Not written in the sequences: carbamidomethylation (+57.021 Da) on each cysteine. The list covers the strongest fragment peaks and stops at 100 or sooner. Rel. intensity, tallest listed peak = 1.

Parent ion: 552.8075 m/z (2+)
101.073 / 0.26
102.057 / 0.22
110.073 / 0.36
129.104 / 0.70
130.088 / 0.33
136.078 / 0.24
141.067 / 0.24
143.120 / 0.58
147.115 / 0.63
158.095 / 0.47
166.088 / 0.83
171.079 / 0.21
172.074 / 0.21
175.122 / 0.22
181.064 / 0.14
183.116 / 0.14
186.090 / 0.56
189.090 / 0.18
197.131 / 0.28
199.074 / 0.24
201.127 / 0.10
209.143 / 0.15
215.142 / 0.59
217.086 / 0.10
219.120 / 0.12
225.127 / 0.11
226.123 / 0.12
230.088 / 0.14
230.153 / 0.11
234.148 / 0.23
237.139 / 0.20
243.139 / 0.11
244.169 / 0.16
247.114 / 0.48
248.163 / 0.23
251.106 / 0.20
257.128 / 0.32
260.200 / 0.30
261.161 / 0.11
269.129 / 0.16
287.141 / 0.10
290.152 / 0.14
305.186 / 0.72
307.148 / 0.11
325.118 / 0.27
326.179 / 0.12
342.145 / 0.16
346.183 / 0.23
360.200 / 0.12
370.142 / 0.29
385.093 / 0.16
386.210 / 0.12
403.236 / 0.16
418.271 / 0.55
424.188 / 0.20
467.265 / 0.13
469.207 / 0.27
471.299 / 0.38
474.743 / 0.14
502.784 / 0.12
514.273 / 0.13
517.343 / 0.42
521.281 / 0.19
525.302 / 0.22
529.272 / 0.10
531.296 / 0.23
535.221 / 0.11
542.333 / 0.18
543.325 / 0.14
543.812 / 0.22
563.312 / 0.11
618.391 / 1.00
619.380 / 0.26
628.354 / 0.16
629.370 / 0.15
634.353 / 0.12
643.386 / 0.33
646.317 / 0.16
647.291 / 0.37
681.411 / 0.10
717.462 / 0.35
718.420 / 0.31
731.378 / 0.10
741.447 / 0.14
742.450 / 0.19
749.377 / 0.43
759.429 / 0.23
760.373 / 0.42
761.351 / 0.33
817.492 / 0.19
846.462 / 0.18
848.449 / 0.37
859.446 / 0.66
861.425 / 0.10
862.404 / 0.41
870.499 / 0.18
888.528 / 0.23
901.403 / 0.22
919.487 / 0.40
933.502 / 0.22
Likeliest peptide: ESGNVTVIGTK
How sure: 99%
Molecular formula: C46H81N13O18 | Calculated mass: 1103.5823 Da | Precursor mass error: +16.5 ppm | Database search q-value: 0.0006 | From protein: S41 family peptidase (RAK27_17835, A0AAW9JUJ5) | Location: 336-346 | Species: Carnobacterium maltaromaticum | Neutral mass: 1103.600 Da | Order taken from the database: E1-S2, G3-N4
Fragment annotation: 618.391 y6, 305.186 y3, 129.104 y1-H2O, 147.115 y1, 418.271 y4, 517.343 y5, 717.462 y7, 130.088 y1-NH3, 370.142 b4-H2O, 469.207 b5-H2O, 199.074 b2-H2O, 888.528 y9, 248.163 y2, 102.057 a1, 189.090 a2, 230.153 y2-H2O, 217.086 b2
Probable second peptide in the scan: KAAEEQEDLTAPAGVK, charge 3, m/z 552.96; its peaks: 471.299 y5, 529.272 b5, 542.333 y6, 643.386 y7, 901.403 b8

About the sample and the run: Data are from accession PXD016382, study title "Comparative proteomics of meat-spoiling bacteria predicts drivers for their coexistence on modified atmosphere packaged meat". The sample: material: bacterial cells; medium: meat simulation medium; time: exponential growth phase. The digesting enzyme was trypsin. Peptides were fragmented with HCD and the spectra were recorded on Q Exactive HF-X.